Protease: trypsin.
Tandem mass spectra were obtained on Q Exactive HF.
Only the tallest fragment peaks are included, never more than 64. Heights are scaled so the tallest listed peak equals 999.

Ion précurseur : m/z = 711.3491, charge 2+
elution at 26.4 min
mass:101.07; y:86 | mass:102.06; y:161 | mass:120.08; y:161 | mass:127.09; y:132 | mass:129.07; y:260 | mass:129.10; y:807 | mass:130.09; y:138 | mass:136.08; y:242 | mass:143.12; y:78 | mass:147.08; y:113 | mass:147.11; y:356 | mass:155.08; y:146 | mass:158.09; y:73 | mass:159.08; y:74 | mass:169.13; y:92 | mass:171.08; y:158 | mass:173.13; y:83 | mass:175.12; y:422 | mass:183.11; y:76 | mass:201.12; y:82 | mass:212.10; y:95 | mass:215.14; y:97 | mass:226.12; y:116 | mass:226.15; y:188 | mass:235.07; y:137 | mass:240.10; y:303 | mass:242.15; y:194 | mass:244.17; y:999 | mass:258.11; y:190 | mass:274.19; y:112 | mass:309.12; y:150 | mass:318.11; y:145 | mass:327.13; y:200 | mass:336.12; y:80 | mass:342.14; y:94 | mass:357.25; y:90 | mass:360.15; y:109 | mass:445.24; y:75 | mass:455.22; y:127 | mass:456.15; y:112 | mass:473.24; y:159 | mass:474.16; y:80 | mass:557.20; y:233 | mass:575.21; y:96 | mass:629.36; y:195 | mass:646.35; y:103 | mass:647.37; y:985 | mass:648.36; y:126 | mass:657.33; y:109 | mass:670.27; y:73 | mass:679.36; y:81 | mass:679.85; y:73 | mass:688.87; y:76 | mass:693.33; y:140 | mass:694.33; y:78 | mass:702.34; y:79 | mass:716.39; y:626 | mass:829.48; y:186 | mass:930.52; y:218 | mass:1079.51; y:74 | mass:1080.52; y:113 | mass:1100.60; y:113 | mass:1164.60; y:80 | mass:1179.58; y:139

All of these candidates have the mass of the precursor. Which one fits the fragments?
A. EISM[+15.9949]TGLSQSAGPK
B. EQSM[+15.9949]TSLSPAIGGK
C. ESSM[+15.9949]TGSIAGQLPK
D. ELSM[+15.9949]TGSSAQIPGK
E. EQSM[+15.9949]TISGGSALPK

E, i.e. EQSM[+15.9949]TISGGSALPK. For the b and y ions, the match counts are 3 for A, 6 for B, 3 for C, 2 for D and 9 for E.

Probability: 0.99
Marked peaks: 244.17 is y2, 129.10 is y1-H2O, 716.39 is y8, 147.11 is y1, 240.10 is b2-H2O, 930.52 is y10, 327.13 is b3-H2O, 629.36 is y7, 258.11 is b2, 226.15 is y2-H2O, 829.48 is y9, 102.06 is a1, 318.11 is int SM[+15.9949]T-H2O, 130.09 is y1-NH3, 1100.60 is y12-CH4SO, 575.21 is b5-H2O, 357.25 is y3, 101.07 is imm Q, 1164.60 is y12, 336.12 is int SM[+15.9949]T, 474.16 is b4-H2O, 702.34 is precursor-H2O^2+